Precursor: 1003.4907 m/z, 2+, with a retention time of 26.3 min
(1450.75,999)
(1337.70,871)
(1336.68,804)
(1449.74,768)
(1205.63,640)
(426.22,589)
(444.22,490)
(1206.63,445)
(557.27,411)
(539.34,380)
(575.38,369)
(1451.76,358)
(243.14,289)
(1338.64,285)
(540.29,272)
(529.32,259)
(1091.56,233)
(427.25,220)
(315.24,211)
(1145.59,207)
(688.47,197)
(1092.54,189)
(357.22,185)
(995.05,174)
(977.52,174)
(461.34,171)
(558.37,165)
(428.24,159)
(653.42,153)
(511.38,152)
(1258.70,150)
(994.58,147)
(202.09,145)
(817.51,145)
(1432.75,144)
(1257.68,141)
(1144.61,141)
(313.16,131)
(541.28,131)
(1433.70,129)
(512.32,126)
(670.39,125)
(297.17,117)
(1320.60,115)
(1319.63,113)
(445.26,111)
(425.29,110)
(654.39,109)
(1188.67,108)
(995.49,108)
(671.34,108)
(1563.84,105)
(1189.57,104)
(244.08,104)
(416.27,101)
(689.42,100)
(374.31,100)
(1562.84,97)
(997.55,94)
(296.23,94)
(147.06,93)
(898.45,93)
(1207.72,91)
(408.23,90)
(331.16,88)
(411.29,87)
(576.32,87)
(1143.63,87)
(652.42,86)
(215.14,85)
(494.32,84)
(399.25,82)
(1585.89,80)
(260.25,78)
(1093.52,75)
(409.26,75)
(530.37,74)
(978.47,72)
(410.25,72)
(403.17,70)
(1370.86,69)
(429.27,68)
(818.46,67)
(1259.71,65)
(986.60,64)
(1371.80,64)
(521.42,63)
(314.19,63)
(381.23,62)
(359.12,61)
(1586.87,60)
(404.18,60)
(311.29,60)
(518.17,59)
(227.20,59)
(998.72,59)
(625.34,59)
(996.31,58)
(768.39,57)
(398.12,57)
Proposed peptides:
1) IENSIIMNNC(cam)EINSNIK - 0.99
Modifications: carbamidomethylation on C10 | Monoisotopic mass: 2004.9609 Da | Precursor error: +3.0 ppm | Share of listed intensity explained: 52% | Cleavages seen: 15 of 16 | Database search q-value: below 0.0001 | Protein: Glucose-1-phosphate thymidyltransferase (Nmar_0124, A9A1Q3) | Protein positions: 303-319
Explained peaks: 147.06 -> y1 | 215.14 -> a2 | 243.14 -> b2 | 260.25 -> y2 | 357.22 -> b3 | 374.31 -> y3 | 416.27 -> a4 | 426.22 -> b4-H2O | 444.22 -> b4 | 445.26 -> b4 iso1 | 461.34 -> y4 | 529.32 -> a5 | 539.34 -> b5-H2O | 557.27 -> b5 | 575.38 -> y5 | 576.32 -> y5 iso1 | 652.42 -> b6-H2O | 653.42 -> b6-NH3 | 670.39 -> b6 | 688.47 -> y6 | 689.42 -> y6 iso1 | 817.51 -> y7 | 818.46 -> y7 iso1 | 898.45 -> b8-NH3 | 977.52 -> y8 | 978.47 -> y8 iso1 | 994.58 -> parent-H2O(2+) | 1091.56 -> y9 | 1092.54 -> y9 iso1 | 1205.63 -> y10 | 1206.63 -> y10 iso1 | 1319.63 -> y11-NH3 | 1320.60 -> y11-NH3 iso1 | 1336.68 -> y11 | 1432.75 -> y12-NH3 | 1433.70 -> y12-NH3 iso1 | 1449.74 -> y12 | 1562.84 -> y13 | 1563.84 -> y13 iso1

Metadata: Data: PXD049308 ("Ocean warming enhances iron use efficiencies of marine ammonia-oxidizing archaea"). The analysed material came from Nitrosopumilus maritimus SCM1. The sample: strain: SCM1; material: whole cells; medium: trace metal clean medium with 1 mM ammonia. The protein sample was treated with trypsin for digestion. MS instrument: Orbitrap Fusion. Expect fragment mass errors of up to 0.5 m/z.